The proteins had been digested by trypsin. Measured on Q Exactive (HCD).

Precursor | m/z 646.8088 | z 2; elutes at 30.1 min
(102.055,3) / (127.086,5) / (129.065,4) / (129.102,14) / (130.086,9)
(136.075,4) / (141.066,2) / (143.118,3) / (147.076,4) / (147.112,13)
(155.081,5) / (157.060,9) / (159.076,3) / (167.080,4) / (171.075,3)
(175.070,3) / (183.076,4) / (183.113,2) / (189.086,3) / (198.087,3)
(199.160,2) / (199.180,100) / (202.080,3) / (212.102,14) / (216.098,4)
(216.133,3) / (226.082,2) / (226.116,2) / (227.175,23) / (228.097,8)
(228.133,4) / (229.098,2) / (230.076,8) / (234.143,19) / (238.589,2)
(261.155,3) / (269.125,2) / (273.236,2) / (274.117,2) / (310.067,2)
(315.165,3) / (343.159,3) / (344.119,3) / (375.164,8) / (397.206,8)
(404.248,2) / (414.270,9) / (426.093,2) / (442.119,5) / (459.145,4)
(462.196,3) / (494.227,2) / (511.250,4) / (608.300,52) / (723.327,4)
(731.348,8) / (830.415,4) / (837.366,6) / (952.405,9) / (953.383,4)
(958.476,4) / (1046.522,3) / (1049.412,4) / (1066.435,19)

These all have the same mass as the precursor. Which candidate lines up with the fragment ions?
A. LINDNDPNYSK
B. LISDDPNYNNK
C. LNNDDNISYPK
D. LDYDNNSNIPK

Option A. The b and y ion matches total 9 for A, 4 for B, 2 for C and 1 for D.

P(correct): 99%
Ions assigned: 147.112 y1 +K | 234.143 y2 +S | 397.206 y3 +Y | 511.250 y4 +N | 608.300 y5 +P | 723.327 y6 +D | 837.366 y7 +N | 1066.435 y9 +ND | 227.175 b2 +LI | 129.102 y1-H2O | 130.086 y1-NH3 | 216.133 y2-H2O | 494.227 y4-NH3 | 1049.412 y9-NH3 | 199.180 a2 | 202.080 internal ND-CO | 212.102 internal PN | 228.133 internal IN | 230.076 internal ND | 343.159 internal IND | 344.119 internal NDN | 375.164 internal PNY | 459.145 internal NDND | 462.196 internal PNYS | 136.075 immonium Y